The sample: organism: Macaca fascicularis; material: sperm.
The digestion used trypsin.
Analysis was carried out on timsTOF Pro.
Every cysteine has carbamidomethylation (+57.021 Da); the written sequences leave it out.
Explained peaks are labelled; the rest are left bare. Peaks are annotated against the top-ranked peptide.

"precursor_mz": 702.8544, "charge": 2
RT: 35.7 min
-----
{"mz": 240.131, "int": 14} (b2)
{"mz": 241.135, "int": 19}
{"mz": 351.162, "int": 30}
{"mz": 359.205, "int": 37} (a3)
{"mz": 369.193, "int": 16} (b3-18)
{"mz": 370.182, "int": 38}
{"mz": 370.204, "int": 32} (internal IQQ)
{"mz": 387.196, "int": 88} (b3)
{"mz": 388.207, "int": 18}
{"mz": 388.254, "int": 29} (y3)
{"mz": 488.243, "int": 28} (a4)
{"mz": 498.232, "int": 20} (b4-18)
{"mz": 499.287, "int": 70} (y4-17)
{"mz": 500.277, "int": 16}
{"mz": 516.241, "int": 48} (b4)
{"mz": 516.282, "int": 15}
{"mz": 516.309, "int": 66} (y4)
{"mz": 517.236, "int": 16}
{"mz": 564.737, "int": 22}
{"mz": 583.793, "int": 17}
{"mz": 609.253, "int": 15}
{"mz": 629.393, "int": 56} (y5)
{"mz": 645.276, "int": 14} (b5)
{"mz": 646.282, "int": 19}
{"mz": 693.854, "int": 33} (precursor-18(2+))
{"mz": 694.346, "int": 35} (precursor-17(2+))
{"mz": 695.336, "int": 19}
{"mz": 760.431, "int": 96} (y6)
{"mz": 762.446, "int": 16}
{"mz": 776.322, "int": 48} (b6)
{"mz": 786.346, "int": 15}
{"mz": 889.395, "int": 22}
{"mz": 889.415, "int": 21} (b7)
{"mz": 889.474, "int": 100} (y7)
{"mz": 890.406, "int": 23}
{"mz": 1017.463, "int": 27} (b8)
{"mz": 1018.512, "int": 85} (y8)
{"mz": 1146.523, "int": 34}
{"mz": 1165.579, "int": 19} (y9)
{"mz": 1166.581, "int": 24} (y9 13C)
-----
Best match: (pyro)-EKFEEMIQQIK
ID confidence: favoured, 75%
Neutral mass: 1403.694 Da